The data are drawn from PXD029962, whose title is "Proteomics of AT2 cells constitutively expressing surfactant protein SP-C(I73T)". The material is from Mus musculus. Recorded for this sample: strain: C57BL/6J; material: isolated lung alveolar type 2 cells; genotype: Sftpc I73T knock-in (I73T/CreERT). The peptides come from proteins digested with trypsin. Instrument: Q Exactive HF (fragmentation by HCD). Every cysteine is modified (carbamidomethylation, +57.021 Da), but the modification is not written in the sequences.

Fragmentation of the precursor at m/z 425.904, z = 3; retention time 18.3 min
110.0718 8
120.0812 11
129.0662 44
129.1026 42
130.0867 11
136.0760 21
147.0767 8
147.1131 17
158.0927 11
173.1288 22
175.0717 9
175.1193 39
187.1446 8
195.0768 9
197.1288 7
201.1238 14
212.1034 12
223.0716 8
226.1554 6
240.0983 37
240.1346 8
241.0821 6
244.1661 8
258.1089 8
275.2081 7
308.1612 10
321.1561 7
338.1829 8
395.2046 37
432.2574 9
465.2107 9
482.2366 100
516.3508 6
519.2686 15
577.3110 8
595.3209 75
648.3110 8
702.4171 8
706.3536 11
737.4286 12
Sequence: ASLSSQADLQKK, 90%
Chemical formula: C53H94N16O20 | Explained intensity: 14% | Cleavages seen: 4 of 11 | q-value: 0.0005 | Source protein: Protein cordon-bleu (Cobl, Q5NBX1) | Position in protein: 345-356 | Precursor neutral mass: 1274.690 Da | Residues the ladder does not order: A1-Q6, A7-D8, L9-Q10
Matched peaks:
147.1131	y1
275.2081	y2
516.3508	y4
702.4171	y6
129.1026	y1-H2O
130.0867	y1-NH3
244.1661	a3